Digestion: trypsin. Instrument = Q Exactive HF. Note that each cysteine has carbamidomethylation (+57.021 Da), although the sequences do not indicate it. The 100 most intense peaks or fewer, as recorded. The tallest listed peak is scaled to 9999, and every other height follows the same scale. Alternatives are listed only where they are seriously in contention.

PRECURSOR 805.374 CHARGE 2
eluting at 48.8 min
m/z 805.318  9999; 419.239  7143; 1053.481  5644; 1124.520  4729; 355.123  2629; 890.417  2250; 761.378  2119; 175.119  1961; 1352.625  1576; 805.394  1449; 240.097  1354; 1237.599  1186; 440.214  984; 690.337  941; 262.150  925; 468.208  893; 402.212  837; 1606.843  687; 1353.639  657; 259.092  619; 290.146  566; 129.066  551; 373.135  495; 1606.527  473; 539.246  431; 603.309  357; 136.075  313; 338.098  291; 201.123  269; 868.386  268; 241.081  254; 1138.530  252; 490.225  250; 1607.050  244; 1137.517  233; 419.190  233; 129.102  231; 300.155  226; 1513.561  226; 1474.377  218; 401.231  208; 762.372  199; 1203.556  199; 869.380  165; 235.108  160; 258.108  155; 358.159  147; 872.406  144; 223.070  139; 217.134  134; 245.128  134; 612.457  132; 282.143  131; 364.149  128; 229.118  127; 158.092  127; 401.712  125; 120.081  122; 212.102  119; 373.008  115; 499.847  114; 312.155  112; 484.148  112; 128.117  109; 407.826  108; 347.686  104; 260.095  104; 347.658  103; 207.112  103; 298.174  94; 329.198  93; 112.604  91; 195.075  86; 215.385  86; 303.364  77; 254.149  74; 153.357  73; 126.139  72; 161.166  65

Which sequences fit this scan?
* EQDLAYEASLAEDR | probable

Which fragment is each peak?
136.075 imm Y | 158.092 y1-NH3+ | 175.119 y1+ | 201.123 internal SL | 207.112 internal AY-CO | 229.118 internal DL | 235.108 internal AY | 240.097 b2-H2O+ | 241.081 b2-NH3+ | 258.108 b2+ | 290.146 y2+ | 300.155 internal DLA | 355.123 b3-H2O+ | 364.149 internal AYE | 373.135 b3+ | 419.190 y3+ | 468.208 b4-H2O+ | 490.225 y4+ | 539.246 b5-H2O+ | 603.309 y5+ | 690.337 y6+ | 761.378 y7+ | 872.406 y8-H2O+ | 890.417 y8+ | 1053.481 y9+ | 1124.520 y10+ | 1237.599 y11+ | 1352.625 y12+ | 1353.639 y12+ 13C

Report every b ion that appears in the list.
b2 and b3.

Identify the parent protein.
Fas-associated factor-related (G4V6D7), residues 332 to 345.

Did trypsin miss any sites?
No site was missed.